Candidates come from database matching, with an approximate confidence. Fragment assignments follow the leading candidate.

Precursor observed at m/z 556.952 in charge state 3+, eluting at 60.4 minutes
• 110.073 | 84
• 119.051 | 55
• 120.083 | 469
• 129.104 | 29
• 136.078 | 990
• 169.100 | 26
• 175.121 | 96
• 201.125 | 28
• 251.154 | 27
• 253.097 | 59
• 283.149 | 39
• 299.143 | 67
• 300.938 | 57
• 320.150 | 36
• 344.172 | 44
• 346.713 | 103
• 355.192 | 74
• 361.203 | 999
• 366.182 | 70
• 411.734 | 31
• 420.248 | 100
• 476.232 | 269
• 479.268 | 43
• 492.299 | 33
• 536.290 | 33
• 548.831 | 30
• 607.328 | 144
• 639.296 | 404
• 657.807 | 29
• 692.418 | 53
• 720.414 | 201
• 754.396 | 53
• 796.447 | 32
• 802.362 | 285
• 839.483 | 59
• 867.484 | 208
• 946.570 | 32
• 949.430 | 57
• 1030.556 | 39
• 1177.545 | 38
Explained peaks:
175.121	y1+
361.203	y2+
476.232	y3+
639.296	y4+
320.150	y4++
802.362	y5+
949.430	y6+
1177.545	y8+
657.807	y9++
492.299	b5+
607.328	b6+
720.414	b7+
867.484	b8+
1030.556	b9+
344.172	y2-NH3+
692.418	a7+
839.483	a8+
251.154	int LH
253.097	int HD
366.182	int LHD
479.268	int LLHD
110.073	imm(H)
120.083	imm(F)
136.078	imm(Y)
Putative peptide: AGLLHDLFYYDWR (prob. 99%)
Molecular formula: C81H109N19O20
Calculated mass: 1667.8096 Da
Bonds covered: 9 of 12
Neutral mass: 1667.834 Da

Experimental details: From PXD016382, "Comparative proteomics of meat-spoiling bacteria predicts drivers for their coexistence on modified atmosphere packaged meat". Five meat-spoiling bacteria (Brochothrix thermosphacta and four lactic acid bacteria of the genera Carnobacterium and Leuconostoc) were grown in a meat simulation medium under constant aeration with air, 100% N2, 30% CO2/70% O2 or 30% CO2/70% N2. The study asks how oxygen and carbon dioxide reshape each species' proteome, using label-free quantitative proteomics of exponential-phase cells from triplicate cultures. Conditions of this sample: material: bacterial cells; medium: meat simulation medium; time: exponential growth phase. Peptides were generated by digestion with trypsin. Acquired on Q Exactive HF-X with HCD.